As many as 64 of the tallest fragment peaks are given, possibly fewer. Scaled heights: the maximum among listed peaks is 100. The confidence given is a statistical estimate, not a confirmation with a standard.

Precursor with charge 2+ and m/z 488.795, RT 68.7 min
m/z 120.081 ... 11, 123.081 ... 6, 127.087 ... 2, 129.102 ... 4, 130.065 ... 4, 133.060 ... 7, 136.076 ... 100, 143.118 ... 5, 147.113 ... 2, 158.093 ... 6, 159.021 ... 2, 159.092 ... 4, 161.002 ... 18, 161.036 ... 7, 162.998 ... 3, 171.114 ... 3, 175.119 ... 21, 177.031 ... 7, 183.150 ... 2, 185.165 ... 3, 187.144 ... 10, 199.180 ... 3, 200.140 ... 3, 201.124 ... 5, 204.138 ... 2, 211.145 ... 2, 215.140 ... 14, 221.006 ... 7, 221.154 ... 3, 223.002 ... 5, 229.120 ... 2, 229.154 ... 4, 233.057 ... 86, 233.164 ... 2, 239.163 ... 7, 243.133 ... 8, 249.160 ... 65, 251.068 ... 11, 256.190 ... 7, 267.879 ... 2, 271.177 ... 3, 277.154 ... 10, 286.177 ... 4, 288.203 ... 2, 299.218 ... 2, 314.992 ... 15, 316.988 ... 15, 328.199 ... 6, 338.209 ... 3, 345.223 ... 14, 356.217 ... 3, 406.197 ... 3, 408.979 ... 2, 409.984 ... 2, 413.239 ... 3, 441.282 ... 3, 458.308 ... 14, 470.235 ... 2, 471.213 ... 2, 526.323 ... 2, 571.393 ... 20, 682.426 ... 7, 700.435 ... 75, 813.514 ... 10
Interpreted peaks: 175.119 (y1+ +R); 288.203 (y2+ +I); 345.223 (y3+ +G); 458.308 (y4+ +L); 571.393 (y5+ +L); 700.435 (y6+ +E); 813.514 (y7+ +I); 277.154 (b2+ +YI); 406.197 (b3+ +E); 158.093 (y1-NH3+); 271.177 (y2-NH3+); 328.199 (y3-NH3+); 441.282 (y4-NH3+); 682.426 (y6-H2O+); 249.160 (a2+); 143.118 (LG-CO internal); 171.114 (LG internal); 215.140 (IE-CO internal); 243.133 (IE internal); 338.209 (IEL-H2O internal); 356.217 (IEL internal); 413.239 (ELLG internal); 136.076 (imm(Y))
Peptide: YIELLGIR
Probability correct: 0.99
Alternatives: none
Mods: none; Elemental formula: C46H77N11O12; Monoisotopic mass: 975.5753 Da; Intensity explained: 58%; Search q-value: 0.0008; Protein match: TerD domain-containing protein (PTSG_02177, F2U1F7); Protein positions: 584-591; Protein's organism: Salpingoeca rosetta; Residues whose order the peaks leave open: none

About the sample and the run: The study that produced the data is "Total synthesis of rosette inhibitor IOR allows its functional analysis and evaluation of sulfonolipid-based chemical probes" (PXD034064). Proteins were cut into peptides with trypsin.